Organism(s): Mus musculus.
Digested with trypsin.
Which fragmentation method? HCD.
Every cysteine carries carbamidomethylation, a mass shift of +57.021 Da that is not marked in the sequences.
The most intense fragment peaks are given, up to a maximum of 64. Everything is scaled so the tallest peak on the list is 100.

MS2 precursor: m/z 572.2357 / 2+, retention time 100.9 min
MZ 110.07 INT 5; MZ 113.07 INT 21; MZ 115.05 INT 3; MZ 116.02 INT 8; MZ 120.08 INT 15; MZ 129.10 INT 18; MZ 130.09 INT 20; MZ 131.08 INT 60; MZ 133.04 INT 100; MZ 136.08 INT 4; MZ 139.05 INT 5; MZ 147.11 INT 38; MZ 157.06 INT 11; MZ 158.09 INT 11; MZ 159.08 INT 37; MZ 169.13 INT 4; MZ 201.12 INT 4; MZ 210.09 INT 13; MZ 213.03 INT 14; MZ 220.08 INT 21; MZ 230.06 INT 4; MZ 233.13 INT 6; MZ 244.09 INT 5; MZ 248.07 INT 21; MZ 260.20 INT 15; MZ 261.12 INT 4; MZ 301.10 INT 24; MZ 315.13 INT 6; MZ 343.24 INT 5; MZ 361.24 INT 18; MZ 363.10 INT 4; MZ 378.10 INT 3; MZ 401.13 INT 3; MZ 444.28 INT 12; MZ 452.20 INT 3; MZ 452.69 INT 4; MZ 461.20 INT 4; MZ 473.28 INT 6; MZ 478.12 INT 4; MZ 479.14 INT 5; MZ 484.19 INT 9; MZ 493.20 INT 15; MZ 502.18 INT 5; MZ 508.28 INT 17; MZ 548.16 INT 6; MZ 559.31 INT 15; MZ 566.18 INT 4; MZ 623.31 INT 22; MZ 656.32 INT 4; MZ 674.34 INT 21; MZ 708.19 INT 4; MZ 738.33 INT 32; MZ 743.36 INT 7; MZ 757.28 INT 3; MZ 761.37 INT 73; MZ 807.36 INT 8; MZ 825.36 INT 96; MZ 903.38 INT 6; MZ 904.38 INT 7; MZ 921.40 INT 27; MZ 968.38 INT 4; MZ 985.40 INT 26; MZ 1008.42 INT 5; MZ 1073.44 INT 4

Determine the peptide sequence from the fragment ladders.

From precursor m/z 572.2357 and charge 2+, the neutral mass comes to 1142.457 Da.

y series, C-terminal end first, starting from the mass of water plus a proton (19.018):
y1 147.11: +128.09 = K
y2 260.20: +113.09 = L/I
y3 361.24: +101.04 = T
y4 508.28: +147.04 = M(+15.99)
y5 623.31: +115.03 = D
y6 738.33: +115.02 = D
y7 825.36: +87.03 = S
y8 985.40: +160.04 = C(+57.02)
Delta (MH+ - last y): 158.06 = a gap, perhaps A + S, or G + T

Combined: (158.06 Da)CSDDM(+15.99)TLK. These steps give only the mass of each gap. Mass does not tell L from I, so L stands for either.

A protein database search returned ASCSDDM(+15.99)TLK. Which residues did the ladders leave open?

158.06: AS, 158.069 by calculation
The whole peptide comes to 1142.458 Da, against 1142.457 measured.

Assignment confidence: very strong, 99%
Assigned peaks: y1-H2O (129.10), y1-NH3 (130.09), a2 (131.08), imm(C(cam)) (133.04), y1 (147.11), b2 (159.08), int SC-CO (220.08), int SC-H2O (230.06), int SC (248.07), y2 (260.20), b3-H2O (301.10), y3-H2O (343.24), y3 (361.24), int CSD (363.10), int DDM(+15.99) (378.10), y4-CH4SO (444.28), y8-CH4SO++ (461.20), int CSDD (478.12), int DDM(+15.99)T (479.14), y8-H2O++ (484.19), y8++ (493.20), y4 (508.28), y5-CH4SO (559.31), y5 (623.31), y6-CH4SO (674.34), y6 (738.33), y7-CH4SO (761.37), y7-H2O (807.36), y7 (825.36), y8-CH4SO (921.40), y8 (985.40)